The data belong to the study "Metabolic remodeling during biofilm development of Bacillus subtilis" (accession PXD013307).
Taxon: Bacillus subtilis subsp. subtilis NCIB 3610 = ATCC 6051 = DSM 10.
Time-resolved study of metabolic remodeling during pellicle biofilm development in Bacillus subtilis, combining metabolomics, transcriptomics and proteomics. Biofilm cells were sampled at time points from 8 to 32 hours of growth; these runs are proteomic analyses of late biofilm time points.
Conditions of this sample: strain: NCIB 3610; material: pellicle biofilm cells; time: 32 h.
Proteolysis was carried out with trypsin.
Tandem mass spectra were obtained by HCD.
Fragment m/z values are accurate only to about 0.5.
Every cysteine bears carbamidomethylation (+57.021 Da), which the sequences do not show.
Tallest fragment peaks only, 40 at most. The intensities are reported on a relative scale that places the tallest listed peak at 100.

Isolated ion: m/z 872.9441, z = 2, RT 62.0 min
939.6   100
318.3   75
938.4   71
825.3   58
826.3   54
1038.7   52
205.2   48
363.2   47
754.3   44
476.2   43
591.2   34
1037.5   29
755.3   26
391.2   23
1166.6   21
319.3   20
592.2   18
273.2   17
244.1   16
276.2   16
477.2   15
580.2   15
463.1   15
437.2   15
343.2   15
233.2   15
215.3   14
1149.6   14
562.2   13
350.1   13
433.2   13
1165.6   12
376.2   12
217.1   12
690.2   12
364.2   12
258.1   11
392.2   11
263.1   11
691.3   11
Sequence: FGLFDQVLAYDLSEK
P(correct): 99%
Modified residues: none; Formula: C82H121N17O25; Calculated monoisotopic mass: 1743.8720 Da; Precursor error: +1.0 ppm; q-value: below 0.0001; Species: Bacillus subtilis; Measured neutral mass: 1743.874 Da; Order not fixed by the main ion series: F1-G2, F4-D5, E14-K15
Interpreted peaks:
939.6   100 [?]
318.3   75 [b3+]
938.4   71 [y8+]
825.3   58 [y7+]
826.3   54 [?]
1038.7   52 [?]
205.2   48 [b2+]
363.2   47 [y3+]
754.3   44 [y6+]
476.2   43 [y4+]
591.2   34 [y5+]
1037.5   29 [y9+]
755.3   26 [y6+ M+1]
391.2   23 [?]
1166.6   21 [?]
319.3   20 [?]
592.2   18 [?]
273.2   17 [?]
244.1   16 [?]
276.2   16 [y2+]
477.2   15 [y4+ M+1]
580.2   15 [b5+]
463.1   15 [?]
437.2   15 [a4+]
343.2   15 [?]
233.2   15 [?]
215.3   14 [?]
1149.6   14 [?]
562.2   13 [b5-H2O+]
350.1   13 [?]
433.2   13 [?]
1165.6   12 [y10+]
376.2   12 [?]
217.1   12 [?]
690.2   12 [b6-H2O+]
364.2   12 [y3+ M+1]
258.1   11 [y2-H2O+]
392.2   11 [?]
263.1   11 [?]
691.3   11 [?]